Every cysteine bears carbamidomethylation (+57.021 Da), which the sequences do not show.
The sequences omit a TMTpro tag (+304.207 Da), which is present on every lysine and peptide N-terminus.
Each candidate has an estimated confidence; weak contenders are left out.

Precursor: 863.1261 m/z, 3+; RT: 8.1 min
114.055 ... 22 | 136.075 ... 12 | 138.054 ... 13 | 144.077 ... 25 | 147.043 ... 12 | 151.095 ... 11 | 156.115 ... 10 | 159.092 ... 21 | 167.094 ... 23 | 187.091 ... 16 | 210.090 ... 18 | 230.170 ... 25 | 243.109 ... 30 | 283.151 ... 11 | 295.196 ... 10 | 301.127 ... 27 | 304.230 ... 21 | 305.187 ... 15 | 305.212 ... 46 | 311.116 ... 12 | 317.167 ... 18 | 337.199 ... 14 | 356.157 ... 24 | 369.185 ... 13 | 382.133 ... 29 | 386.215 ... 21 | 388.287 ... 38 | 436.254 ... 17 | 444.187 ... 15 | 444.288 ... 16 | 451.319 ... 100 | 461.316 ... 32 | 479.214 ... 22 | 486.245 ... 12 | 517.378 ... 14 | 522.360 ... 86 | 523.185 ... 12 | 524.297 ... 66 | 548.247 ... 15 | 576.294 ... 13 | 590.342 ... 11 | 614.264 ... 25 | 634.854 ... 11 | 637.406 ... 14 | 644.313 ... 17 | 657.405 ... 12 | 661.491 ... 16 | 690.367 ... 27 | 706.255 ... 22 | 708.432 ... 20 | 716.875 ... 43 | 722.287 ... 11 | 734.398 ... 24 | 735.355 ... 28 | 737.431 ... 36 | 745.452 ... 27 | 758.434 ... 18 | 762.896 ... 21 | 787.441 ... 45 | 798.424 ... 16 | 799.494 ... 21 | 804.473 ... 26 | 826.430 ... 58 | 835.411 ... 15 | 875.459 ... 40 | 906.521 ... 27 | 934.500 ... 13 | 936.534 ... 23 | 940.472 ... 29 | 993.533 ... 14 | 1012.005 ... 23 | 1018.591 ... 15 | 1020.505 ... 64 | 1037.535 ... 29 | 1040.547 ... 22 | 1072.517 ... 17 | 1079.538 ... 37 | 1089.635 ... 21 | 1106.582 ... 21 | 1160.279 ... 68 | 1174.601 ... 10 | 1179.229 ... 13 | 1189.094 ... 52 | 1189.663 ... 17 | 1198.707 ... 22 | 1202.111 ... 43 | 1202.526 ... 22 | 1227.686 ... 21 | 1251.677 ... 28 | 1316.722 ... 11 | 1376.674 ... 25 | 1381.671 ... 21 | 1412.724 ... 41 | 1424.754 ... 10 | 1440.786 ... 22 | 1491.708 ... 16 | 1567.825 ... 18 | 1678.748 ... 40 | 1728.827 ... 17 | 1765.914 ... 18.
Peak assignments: 159.092 imm(W), 243.109 int AGN, 305.212 intact tag, 337.199 b3^2+, 451.319 y1, 461.316 b1, 522.360 y2, 524.297 b6^2+, 690.367 b9^2+, 708.432 y3, 787.441 b4, 804.473 y4-H2O, 826.430 b13^2+, 934.500 b5, 936.534 y5, 940.472 b15^2+, 993.533 y6, 1251.677 b8, 1376.674 y11-NH3, 1765.914 b14
Matches:
* RPDNFIFGQSGAGNNWAK | 99%
Modified residues: only the fixed ones
Molecular formula: C104[13C]14H177N29[15N]4O32
Calculated mass: 2586.3588 Da
Mass error: -0.9 ppm
Matched intensity: 29%
Backbone bonds with an ion: 13 of 17
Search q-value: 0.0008
From protein: Tubulin beta-3 chain (TUBB3, Q13509)
Position in protein: 86-103
Precursor neutral mass: 2586.356 Da
Cleavage: one end was not made by the enzyme

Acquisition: Sample source (organism): Homo sapiens. The sample: run type: fraction series; material: spinal cord tissue; extract: high-pH reversed-phase peptide fraction; fraction: 23. Enzymatic digestion was performed using trypsin. Instrument: Orbitrap Astral (fragmentation by HCD).